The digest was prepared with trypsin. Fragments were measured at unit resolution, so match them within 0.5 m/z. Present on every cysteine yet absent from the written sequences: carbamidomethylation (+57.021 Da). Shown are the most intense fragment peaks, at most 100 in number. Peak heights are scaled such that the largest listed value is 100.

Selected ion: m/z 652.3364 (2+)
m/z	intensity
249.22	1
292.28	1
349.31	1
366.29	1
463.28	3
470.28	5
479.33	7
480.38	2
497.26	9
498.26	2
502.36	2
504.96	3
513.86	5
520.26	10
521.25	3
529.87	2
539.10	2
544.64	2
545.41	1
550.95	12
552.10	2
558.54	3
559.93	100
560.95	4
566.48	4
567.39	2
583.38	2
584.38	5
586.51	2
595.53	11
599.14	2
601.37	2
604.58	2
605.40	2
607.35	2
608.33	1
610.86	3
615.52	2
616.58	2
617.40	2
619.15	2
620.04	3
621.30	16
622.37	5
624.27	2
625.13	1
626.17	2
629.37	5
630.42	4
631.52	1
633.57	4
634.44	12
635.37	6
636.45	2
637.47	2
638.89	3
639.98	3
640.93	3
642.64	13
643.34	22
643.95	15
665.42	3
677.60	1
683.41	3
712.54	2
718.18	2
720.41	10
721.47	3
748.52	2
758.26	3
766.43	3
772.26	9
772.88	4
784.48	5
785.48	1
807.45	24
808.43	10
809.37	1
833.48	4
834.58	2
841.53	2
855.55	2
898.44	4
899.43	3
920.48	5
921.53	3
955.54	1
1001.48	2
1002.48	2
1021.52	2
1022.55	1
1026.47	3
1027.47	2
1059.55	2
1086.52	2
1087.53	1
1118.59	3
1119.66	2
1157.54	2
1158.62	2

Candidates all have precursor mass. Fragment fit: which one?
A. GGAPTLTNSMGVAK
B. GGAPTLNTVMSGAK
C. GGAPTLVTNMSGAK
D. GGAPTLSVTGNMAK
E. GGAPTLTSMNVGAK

D

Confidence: 0.99
Fragment assignments: 463.28 y4 | 479.33 b6-H2O | 480.38 b6-H2O iso1 | 497.26 b6 | 498.26 b6 iso1 | 520.26 y5 | 521.25 y5 iso1 | 550.95 y11-H2O++ | 559.93 y11++ | 584.38 b7 | 595.53 y12++ | 621.30 y6 | 622.37 y6 iso1 | 643.34 precursor-H2O++ | 665.42 b8-H2O | 683.41 b8 | 720.41 y7 | 721.47 y7 iso1 | 766.43 b9-H2O | 784.48 b9 | 785.48 b9 iso1 | 807.45 y8 | 808.43 y8 iso1 | 920.48 y9 | 921.53 y9 iso1 | 1021.52 y10 | 1022.55 y10 iso1 | 1118.59 y11 | 1119.66 y11 iso1 | 1157.54 b13 | 1158.62 b13 iso1